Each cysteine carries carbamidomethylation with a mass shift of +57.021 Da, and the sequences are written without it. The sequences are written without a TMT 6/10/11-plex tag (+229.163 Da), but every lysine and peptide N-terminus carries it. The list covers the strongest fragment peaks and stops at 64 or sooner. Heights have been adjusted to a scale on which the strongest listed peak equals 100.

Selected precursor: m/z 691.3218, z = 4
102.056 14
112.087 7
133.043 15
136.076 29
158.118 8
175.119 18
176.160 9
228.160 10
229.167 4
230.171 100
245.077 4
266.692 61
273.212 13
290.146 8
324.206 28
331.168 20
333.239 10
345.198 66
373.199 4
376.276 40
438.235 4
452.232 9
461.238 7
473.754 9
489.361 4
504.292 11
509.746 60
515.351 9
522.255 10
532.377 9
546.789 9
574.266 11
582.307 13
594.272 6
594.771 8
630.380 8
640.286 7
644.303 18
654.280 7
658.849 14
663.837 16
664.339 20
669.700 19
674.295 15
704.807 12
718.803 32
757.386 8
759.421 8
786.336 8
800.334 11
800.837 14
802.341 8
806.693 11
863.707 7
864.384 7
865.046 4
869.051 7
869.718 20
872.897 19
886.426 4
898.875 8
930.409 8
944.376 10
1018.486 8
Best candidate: DCRLEDECEYACGVEDRK (confidence 99%)
Precursor error: +2.5 ppm; Explained intensity: 72%; Backbone bonds with an ion: 13 of 17; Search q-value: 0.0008; Protein match: Titin (Ttn, A2ASS6); Position in protein: 14672-14689; Taxon: Mus musculus; Precursor neutral mass: 2761.258 Da
What each peak is: y1+ at 376.276, y2+ at 532.377, y2++ at 266.692, y3++ at 324.206, y7++ at 546.789, y8++ at 582.307, y9++ at 663.837, y12++ at 872.897, y13++ at 930.409, y17+++ at 806.693, b1+ at 345.198, b3++ at 331.168, b5++ at 452.232, b6+ at 1018.486, b6++ at 509.746, b7++ at 574.266, b8++ at 654.280, b9++ at 718.803, b10++ at 800.334, b13++ at 944.376, y2-NH3+ at 515.351, y3-NH3+ at 630.380, y4-NH3+ at 759.421, y12-NH3++ at 864.384, b3-NH3+ at 644.303, b4-NH3+ at 757.386, b5-NH3+ at 886.426, internal-ED at 245.077, immonium E at 102.056, immonium R-NH3 at 112.087, immonium C(cam) at 133.043, immonium Y at 136.076, cleaved tag at 230.171, y9++ 13C at 664.339, b10++ 13C at 800.837

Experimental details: The sample originates from Mus musculus. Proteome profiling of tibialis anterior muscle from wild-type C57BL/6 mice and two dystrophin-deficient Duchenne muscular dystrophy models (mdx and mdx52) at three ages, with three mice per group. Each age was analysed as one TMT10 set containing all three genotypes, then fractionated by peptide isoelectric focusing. Sample details: strain: C57BL/6 background; material: tibialis anterior muscle; health: mixed: healthy and Duchenne muscular dystrophy models; time: 80 weeks of age; multiplexed genotypes: wild type, mdx, mdx52 (3 mice each); fraction: IEF fraction 29. The protein sample was treated with trypsin for digestion. Data were collected with HCD fragmentation on Q Exactive.